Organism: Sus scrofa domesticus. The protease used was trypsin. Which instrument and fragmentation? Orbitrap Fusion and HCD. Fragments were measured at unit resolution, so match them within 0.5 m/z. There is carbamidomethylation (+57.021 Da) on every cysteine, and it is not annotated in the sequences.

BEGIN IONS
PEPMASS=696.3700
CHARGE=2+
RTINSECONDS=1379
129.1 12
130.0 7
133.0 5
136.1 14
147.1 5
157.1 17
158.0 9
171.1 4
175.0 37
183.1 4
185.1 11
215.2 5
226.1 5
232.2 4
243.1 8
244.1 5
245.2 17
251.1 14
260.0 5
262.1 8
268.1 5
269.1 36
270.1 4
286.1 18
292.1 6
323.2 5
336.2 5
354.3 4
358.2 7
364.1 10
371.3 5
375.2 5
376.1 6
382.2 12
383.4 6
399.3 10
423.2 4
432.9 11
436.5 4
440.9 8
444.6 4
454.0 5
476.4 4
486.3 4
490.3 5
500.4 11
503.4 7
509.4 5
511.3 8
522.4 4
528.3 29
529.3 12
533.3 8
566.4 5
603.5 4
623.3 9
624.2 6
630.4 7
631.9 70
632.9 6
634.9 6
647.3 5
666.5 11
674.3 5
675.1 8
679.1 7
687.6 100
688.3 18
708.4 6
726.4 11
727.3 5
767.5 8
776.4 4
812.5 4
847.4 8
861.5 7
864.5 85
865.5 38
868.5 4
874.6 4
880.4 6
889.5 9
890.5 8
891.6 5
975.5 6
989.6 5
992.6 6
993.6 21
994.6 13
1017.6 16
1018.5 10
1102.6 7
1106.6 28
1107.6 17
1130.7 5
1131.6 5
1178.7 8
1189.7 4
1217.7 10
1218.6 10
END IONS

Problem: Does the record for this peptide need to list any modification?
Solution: No reportable modification.

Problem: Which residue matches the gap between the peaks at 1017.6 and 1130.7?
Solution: Peak-to-peak difference 113.1; matches leucine or isoleucine (L/I), residue mass 113.1.

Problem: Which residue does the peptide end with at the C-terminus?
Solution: Arginine (R).

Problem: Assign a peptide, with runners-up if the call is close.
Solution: ERLEPTYQLSR
Confidence in the match: confident, 99%

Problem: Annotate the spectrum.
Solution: 136.1 [imm(Y)]; 157.1 [y(1)-H2O]; 175.0 [y(1)]; 245.2 [y(2)-NH3]; 262.1 [y(2)]; 268.1 [b(2)-H2O]; 269.1 [b(2)-NH3]; 286.1 [b(2)]; 358.2 [y(3)-NH3]; 371.3 [a(3)]; 375.2 [y(3)]; 382.2 [b(3)-NH3]; 399.3 [b(3)]; 432.9 [y(7)++]; 486.3 [y(4)-NH3]; 503.4 [y(4)]; 511.3 [b(4)-NH3]; 528.3 [b(4)]; 529.3 [b(4) 13C]; 631.9 [y(10)++]; 666.5 [y(5)]; 687.6 [parent-H2O++]; 708.4 [b(6)-H2O]; 726.4 [b(6)]; 727.3 [b(6) 13C]; 767.5 [y(6)]; 864.5 [y(7)]; 865.5 [y(7) 13C]; 889.5 [b(7)]; 975.5 [y(8)-H2O]; 989.6 [a(8)]; 993.6 [y(8)]; 994.6 [y(8) 13C]; 1017.6 [b(8)]; 1018.5 [b(8) 13C]; 1102.6 [a(9)]; 1106.6 [y(9)]; 1107.6 [y(9) 13C]; 1130.7 [b(9)]; 1189.7 [a(10)]; 1217.7 [b(10)]

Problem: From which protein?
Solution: Syntaxin-binding protein 1 (A0A480K7E6), residues 479 to 489; the same sequence is also encoded elsewhere (other genes: 2).

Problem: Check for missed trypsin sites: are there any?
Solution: 1 in total, after R2.

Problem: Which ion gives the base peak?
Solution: m/z 687.6 is identified as parent-H2O++, representing the whole peptide after loss of water.

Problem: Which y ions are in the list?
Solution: y1, y2, y3, y4, y5, y6, y7, y8, y9 and y10.